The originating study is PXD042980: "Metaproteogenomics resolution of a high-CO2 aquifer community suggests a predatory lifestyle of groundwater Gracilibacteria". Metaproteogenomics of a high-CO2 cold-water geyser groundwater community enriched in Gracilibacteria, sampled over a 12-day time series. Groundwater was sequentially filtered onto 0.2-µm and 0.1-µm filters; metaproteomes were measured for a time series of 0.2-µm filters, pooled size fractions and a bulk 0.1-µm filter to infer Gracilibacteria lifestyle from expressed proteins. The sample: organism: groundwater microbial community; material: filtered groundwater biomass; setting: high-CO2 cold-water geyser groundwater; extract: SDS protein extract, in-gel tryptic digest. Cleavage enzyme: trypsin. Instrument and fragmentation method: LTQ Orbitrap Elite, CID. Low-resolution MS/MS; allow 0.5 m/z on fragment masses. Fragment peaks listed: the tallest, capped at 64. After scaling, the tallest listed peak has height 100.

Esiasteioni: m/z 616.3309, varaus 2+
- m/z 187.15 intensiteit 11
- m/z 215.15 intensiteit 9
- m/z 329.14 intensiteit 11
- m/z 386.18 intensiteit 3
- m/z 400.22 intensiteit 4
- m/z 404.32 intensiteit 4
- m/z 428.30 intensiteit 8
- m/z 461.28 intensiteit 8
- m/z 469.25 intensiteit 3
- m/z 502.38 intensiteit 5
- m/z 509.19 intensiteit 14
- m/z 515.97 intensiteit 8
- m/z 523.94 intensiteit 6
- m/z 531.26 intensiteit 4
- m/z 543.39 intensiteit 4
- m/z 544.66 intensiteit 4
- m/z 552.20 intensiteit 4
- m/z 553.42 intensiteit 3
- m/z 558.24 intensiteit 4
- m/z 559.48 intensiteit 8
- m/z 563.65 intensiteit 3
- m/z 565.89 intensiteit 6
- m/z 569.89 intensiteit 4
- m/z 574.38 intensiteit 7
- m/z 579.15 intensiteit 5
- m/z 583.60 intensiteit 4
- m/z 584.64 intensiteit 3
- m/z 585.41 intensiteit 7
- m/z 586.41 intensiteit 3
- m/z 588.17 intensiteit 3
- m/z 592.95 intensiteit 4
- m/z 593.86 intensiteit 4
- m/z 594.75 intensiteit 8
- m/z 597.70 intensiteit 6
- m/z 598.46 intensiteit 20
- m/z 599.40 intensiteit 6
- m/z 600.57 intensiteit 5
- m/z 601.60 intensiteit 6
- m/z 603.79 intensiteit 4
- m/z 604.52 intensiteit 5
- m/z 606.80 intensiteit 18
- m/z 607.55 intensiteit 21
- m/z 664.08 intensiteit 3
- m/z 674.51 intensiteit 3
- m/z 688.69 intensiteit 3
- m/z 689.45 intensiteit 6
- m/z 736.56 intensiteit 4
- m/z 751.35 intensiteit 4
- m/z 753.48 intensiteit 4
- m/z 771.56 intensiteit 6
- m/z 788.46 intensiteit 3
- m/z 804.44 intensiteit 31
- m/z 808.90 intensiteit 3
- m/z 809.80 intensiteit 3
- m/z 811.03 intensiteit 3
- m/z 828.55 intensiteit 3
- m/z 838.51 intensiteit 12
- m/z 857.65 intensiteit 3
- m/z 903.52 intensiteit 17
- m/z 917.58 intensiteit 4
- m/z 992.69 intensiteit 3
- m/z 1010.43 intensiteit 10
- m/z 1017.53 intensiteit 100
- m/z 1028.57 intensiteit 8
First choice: TINVDDLGSLKG
Confidence: very high, 99%
Other possibilities: none in contention
Mods: none; Elemental formula: C52H90N14O20; Calculated mass: 1230.6456 Da; Matched intensity: 56%; Bond coverage: 8 of 11; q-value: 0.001; Order not fixed by the main ion series: T1-I2, S9-L10, K11-G12
Peaks accounted for: 404.32 is y4 | 461.28 is y5 | 574.38 is y6 | 689.45 is y7 | 804.44 is y8 | 903.52 is y9 | 1017.53 is y10 | 509.19 is y10 2+ | 215.15 is b2 | 329.14 is b3 | 428.30 is b4 | 543.39 is b5 | 771.56 is b7 | 828.55 is b8 | 1028.57 is b10 | 753.48 is b7-H2O | 1010.43 is b10-H2O | 400.22 is a4 | 187.15 is a2 or y2-NH3 | 607.55 is p-H2O 2+